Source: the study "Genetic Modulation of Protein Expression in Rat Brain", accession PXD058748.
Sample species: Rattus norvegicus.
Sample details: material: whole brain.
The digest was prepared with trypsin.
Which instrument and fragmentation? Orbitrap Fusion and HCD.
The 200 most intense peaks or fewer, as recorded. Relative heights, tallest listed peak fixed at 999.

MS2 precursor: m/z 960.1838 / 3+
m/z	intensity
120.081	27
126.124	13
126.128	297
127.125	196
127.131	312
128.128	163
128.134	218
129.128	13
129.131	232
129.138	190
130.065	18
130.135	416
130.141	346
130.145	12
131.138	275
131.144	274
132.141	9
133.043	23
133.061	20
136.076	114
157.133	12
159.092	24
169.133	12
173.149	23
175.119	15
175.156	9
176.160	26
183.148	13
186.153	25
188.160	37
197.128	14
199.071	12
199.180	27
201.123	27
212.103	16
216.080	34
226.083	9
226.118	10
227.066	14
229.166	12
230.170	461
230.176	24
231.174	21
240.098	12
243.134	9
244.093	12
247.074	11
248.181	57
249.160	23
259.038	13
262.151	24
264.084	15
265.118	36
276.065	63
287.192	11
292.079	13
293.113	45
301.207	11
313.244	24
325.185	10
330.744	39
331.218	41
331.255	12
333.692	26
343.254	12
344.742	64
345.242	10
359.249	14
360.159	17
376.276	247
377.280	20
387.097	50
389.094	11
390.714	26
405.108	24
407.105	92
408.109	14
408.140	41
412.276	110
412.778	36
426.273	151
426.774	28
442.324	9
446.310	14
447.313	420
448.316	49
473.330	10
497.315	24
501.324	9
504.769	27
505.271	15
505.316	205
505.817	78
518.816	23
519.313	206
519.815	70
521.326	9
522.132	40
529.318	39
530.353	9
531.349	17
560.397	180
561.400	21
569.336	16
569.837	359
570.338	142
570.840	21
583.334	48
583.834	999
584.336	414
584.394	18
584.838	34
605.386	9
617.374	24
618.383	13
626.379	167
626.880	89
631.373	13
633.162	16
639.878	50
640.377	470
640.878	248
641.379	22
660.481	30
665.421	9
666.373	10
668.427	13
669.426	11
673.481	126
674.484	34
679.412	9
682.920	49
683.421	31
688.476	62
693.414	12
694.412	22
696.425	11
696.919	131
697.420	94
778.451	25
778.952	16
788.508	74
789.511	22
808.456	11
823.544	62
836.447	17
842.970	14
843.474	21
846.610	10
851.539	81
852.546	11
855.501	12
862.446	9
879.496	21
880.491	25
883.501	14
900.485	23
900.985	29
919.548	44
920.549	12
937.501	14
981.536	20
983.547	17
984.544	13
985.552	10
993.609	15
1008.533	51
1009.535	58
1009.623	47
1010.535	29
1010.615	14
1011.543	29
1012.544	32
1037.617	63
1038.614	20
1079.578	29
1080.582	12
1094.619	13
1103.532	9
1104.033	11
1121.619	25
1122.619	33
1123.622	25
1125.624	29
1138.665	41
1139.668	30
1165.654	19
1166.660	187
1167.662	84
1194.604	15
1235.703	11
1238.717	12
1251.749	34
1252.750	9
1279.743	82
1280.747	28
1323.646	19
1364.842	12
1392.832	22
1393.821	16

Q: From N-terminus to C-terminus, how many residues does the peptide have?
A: It contains 17 residues.

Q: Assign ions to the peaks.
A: 126.124 reporter; 126.128 reporter; 127.125 reporter; 127.131 reporter; 128.128 reporter; 128.134 reporter; 129.128 reporter; 129.131 reporter; 129.138 reporter; 130.135 reporter; 130.141 reporter; 130.145 reporter; 131.138 reporter; 131.144 reporter; 132.141 reporter isotope; 133.043 Imm-C(cam); 136.076 Imm-Y; 159.092 Imm-W; 230.170 cleaved tag; 231.174 cleaved tag isotope; 243.134 int. EL; 247.074 int. MD; 264.084 int. C[Carbamidomethyl]M-CO; 265.118 int. YE-CO; 276.065 int. DC[Carbamidomethyl]; 292.079 int. C[Carbamidomethyl]M; 293.113 int. YE; 331.218 b1; 344.742 b2^2+; 345.242 b2^2+ isotope; 359.249 y1-NH3; 360.159 int. MDL; 376.276 y1; 377.280 y1 isotope; 387.097 int. EDC[Carbamidomethyl]-H2O; 405.108 int. EDC[Carbamidomethyl]; 407.105 int. DC[Carbamidomethyl]M; 408.109 int. DC[Carbamidomethyl]M isotope; 408.140 int. YED; 426.273 b3^2+; 426.774 b3^2+ isotope; 447.313 y2; 448.316 y2 isotope; 519.313 b4^2+; 519.815 b4^2+ isotope; 521.326 int. K[TMT6plex]Y; 522.132 int. DC[Carbamidomethyl]MD; 560.397 y3; 561.400 y3 isotope; 583.834 b5^2+; 584.336 b5^2+ isotope; 584.838 b5^2+ 2nd isotope; 631.373 b6-H2O^2+; 640.377 b6^2+; 640.878 b6^2+ isotope; 641.379 b6^2+ 2nd isotope; 660.481 a2; 673.481 y4; 674.484 y4 isotope; 688.476 b2; 696.919 b7^2+; 697.420 b7^2+ isotope; 778.451 b8^2+; 778.952 b8^2+ isotope; 788.508 y5; 789.511 y5 isotope; 823.544 a3; 836.447 int. K[TMT6plex]YWE; 842.970 b9^2+; 843.474 b9^2+ isotope; 851.539 b3; 852.546 b3 isotope; 900.485 b10^2+; 900.985 b10^2+ isotope; 919.548 y6; 920.549 y6 isotope; 1009.623 a4; 1037.617 b4; 1038.614 b4 isotope; 1079.578 y7; 1080.582 y7 isotope; 1103.532 b13^2+; 1104.033 b13^2+ isotope; 1138.665 a5; 1139.668 a5 isotope; 1166.660 b5; 1167.662 b5 isotope; 1194.604 y8; 1251.749 a6; 1252.750 a6 isotope; 1279.743 b6; 1280.747 b6 isotope; 1323.646 y9; 1364.842 a7; 1392.832 b7

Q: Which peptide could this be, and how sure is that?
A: [TMT6plex]-TK[TMT6plex]YWELIYEDC[Carbamidomethyl]MDLIAK[TMT6plex] [high, 99%]

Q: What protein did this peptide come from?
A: Citrate synthase, mitochondrial (Cs, Q8VHF5), residues 192 to 208 (not unique: other genes encoding it, 2).

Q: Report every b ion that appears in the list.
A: b1, b2, b3, b4, b5, b6, b7, b8, b9, b10 and b13.